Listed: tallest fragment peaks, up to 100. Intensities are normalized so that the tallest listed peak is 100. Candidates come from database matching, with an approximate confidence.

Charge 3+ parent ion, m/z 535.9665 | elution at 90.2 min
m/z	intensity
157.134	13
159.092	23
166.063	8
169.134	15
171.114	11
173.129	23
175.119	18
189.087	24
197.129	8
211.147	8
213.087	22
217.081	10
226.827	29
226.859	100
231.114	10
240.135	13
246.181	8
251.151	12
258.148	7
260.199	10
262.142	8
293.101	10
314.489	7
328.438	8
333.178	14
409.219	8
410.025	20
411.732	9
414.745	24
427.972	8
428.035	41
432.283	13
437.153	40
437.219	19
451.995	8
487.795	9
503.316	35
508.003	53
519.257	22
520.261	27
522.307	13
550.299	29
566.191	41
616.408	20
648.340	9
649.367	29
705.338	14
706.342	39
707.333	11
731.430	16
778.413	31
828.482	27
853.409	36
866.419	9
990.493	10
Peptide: GEIHIVEPDLASVVK
How sure: firm, 99%
Not ruled out: none found
Elemental formula: C72H120N18O23
Calculated monoisotopic mass: 1604.8774 Da
Error: +0.2 ppm
Explained intensity: 28%
Bonds covered: 10 of 14
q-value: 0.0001
Protein match: UDP-N-acetyl-D-mannosamine dehydrogenase (wecC, P67066)
Location: 45-59
Organism: Escherichia coli
Precursor neutral mass: 1604.878 Da
Order taken from the database: G1-H4, V14-K15
Peaks accounted for: 173.129 y3++ | 246.181 y2+ | 409.219 a4+ | 414.745 y8++ | 432.283 y4+ | 437.219 b4+ | 503.316 y5+ | 522.307 a5+ | 550.299 b5+ | 616.408 y6+ | 649.367 b6+ | 731.430 y7+ | 778.413 b7+ | 828.482 y8+ | 990.493 b9+

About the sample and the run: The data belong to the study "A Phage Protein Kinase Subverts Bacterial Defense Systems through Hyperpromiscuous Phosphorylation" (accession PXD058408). The sample material stems from Escherichia coli. Experimental condition: material: cells. Protease used: trypsin. The fragmentation method was HCD.